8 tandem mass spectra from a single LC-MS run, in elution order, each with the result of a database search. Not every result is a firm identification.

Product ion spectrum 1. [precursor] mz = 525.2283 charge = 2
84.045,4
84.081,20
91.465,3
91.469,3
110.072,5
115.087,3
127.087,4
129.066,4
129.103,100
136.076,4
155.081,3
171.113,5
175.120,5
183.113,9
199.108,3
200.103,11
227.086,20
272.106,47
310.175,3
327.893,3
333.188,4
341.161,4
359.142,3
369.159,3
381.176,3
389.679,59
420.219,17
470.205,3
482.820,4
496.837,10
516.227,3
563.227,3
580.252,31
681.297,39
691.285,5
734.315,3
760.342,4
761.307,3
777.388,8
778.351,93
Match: C(pyrocam)KPTC(cam)SGTR (medium)
Observed mass: 1048.442 Da
What each peak is:
84.081	Imm-K-NH3
171.113	int. PT-CO
175.120	y1
199.108	int. PT
272.106	b2
333.188	y3
341.161	a3
359.142	b6++
369.159	b3
389.679	y7++
420.219	y4
470.205	b4
516.227	p-H2O++
563.227	y5-NH3
580.252	y5
681.297	y6
760.342	y7-H2O
778.351	y7

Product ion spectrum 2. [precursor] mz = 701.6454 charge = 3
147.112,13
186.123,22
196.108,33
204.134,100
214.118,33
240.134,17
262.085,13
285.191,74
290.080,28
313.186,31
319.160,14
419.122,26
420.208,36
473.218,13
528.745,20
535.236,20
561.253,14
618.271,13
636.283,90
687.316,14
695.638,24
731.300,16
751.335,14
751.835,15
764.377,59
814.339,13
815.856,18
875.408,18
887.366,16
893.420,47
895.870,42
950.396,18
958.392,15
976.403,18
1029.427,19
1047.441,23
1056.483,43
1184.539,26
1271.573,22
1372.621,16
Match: (fo)-KGVC(cam)EETSGAYEKTDTDGK (fairly high)
Precursor error: +1.6 ppm
Backbone bonds with an ion: 17 of 18
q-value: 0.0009
Protein match: Protein AMBP (AMBP, P02760)
Observed mass: 2101.914 Da
What each peak is:
147.112	y1
186.123	a2
196.108	b2-H2O
204.134	y2
214.118	b2
262.085	int. C(cam)E-CO
285.191	a3
290.080	int. C(cam)E
313.186	b3
319.160	y3
419.122	int. C(cam)EE
420.208	y4
473.218	b4
528.745	y9++
535.236	y5
618.271	y6-H2O
636.283	y6
695.638	p-H2O+++
731.300	b6
751.335	y14++
751.835	y14++ M+1
764.377	y7
814.339	b7-H2O
815.856	y15++
875.408	y8-H2O
887.366	y16-NH3++
893.420	y8
895.870	y16++
950.396	b17++
958.392	b9-H2O
976.403	b9
1029.427	b10-H2O
1047.441	b10
1056.483	y9
1184.539	y11
1271.573	y12
1372.621	y13

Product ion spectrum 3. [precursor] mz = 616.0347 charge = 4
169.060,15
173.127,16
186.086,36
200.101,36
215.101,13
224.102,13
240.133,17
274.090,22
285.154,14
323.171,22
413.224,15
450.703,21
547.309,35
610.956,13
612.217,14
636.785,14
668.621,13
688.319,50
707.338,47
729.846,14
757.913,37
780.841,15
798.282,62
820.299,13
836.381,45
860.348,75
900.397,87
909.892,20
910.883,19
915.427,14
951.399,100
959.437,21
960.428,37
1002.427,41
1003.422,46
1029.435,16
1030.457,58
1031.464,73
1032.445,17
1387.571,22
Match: unknown
Observed mass: 2460.110 Da

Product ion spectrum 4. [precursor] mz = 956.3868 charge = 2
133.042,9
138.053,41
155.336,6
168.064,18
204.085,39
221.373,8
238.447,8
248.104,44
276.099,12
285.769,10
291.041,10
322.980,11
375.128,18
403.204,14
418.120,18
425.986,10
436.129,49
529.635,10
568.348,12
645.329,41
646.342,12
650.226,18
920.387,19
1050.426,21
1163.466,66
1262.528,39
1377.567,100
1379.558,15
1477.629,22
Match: (carb)-MTC(cam)VDVNEC(cam)DELNNR (fairly high)
Precursor error: +1.8 ppm
Backbone bonds with an ion: 8 of 14
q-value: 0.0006
Protein match: Latent-transforming growth factor beta-binding protein 1 (LTBP1, Q14766)
Observed mass: 1910.759 Da
What each peak is:
133.042	Imm-C(cam)
248.104	a2
276.099	b2
403.204	y3
418.120	b3-H2O
436.129	b3
645.329	y5
650.226	b5
920.387	y7
1163.466	y9
1262.528	y10
1377.567	y11

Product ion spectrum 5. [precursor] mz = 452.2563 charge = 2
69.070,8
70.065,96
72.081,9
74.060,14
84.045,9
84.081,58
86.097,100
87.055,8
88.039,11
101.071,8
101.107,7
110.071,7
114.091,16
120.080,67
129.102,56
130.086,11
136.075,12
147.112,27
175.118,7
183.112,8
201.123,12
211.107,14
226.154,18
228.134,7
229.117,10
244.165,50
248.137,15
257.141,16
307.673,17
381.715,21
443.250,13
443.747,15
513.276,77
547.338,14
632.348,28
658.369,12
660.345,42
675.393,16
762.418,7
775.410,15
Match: (fo)-LSQRFPK (fairly high)
Precursor error: +0.7 ppm
Backbone bonds with an ion: 6 of 6
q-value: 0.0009
Protein match: Albumin (ALB, P02768)
Observed mass: 902.498 Da
What each peak is:
70.065	Imm-P
84.045	Imm-Q-NH3
84.081	Imm-K-NH3
86.097	Imm-L/I
101.071	Imm-Q
101.107	Imm-K
114.091	a1
120.080	Imm-F
129.102	y1-H2O
130.086	y1-NH3
147.112	y1
201.123	a2
211.107	b2-H2O
226.154	y2-H2O
229.117	b2
244.165	y2
248.137	b4-H2O++
257.141	b4++
381.715	y6++
443.250	p-H2O++
513.276	b4
547.338	y4
632.348	a5
658.369	y5-NH3
660.345	b5
675.393	y5
762.418	y6

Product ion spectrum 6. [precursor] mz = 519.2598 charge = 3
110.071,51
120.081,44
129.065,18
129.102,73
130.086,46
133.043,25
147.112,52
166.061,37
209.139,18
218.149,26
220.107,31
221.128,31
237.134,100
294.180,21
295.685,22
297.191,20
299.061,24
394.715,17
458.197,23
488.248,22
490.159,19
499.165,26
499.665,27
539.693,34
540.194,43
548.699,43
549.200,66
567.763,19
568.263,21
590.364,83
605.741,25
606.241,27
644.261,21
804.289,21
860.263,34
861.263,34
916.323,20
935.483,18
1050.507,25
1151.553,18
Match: VGTFTDTEDPAKFK (fairly high)
Precursor error: +0.6 ppm
Backbone bonds with an ion: 6 of 13
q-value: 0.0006
Protein match: Retinol-binding protein 4 (RBP4, P02753)
Observed mass: 1554.758 Da
What each peak is:
120.081	Imm-F
129.102	a2
130.086	y1-NH3
147.112	y1
294.180	y2
295.685	y5++
297.191	int. PAK
488.248	b5-H2O
567.763	y10-NH3++
568.263	y10-NH3++ M+1
590.364	y5
935.483	y8
1050.507	y9
1151.553	y10

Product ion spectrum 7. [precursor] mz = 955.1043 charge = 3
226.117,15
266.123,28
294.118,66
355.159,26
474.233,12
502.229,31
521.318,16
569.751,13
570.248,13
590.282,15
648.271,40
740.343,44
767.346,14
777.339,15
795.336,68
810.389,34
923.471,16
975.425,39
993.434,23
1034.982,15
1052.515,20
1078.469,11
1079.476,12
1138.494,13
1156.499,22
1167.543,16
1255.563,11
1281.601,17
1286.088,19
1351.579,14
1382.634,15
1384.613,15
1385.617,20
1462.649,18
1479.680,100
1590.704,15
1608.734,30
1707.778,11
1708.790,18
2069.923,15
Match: (fo)-HQPQEFPTYVEPTNDEIC(cam)EAFRK (medium)
Observed mass: 2862.291 Da
What each peak is:
226.117	int. QP
266.123	a2
294.118	b2
355.159	int. PQE
502.229	int. PQEF
521.318	y4
569.751	b9-H2O++
570.248	b9-NH3++
590.282	int. PTYVE
648.271	b5
740.343	y12++
767.346	a6
777.339	b6-H2O
795.336	b6
810.389	y6
923.471	y7
975.425	b8-H2O
993.434	b8
1034.982	y17++
1052.515	y8
1138.494	b9-H2O
1156.499	b9
1167.543	y9
1255.563	b10
1382.634	y11
1384.613	b11
1385.617	b11 M+1
1462.649	y12-NH3
1479.680	y12
1590.704	y13-H2O
1608.734	y13
1707.778	y14
1708.790	y14 M+1

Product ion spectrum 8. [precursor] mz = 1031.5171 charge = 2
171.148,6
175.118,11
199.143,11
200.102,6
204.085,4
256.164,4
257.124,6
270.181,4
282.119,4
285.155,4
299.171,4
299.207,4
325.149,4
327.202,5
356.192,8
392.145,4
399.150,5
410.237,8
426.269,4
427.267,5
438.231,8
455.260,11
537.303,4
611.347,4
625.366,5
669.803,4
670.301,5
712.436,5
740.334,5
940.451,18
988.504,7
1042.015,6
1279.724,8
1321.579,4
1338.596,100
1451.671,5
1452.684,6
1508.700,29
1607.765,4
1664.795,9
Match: VVAQGVGIPE(cam)DSIFTMADR (very low) / VVAQGVGIPED(cam)SIFTMADR (very low)
These differ only in where the modification sits.
Observed mass: 2061.020 Da
What each peak is for the leading candidate:
171.148	a2
175.118	y1
199.143	b2
200.102	int. AQ
257.124	int. AQG
270.181	b3
285.155	int. QGV
299.171	int. VAQ
327.202	int. GVGI
356.192	int. VAQG
399.150	int. PE(cam)D
427.267	a5
438.231	b5-NH3
455.260	b5
537.303	b6-NH3
611.347	b7
669.803	y11++
670.301	y11++ M+1
740.334	y6
940.451	y8
1321.579	y11-NH3
1338.596	y11
1451.671	y12
1452.684	y12 M+1
1508.700	y13
1607.765	y14
1664.795	y15

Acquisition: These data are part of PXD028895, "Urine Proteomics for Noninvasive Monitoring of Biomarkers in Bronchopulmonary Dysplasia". Species: Homo sapiens. Conditions of this sample: material: urine; time: within 72 hours of birth; extract: MStern Blotting tryptic digest. Protein digestion was performed with trypsin. Instrument: Q Exactive; fragmentation: HCD.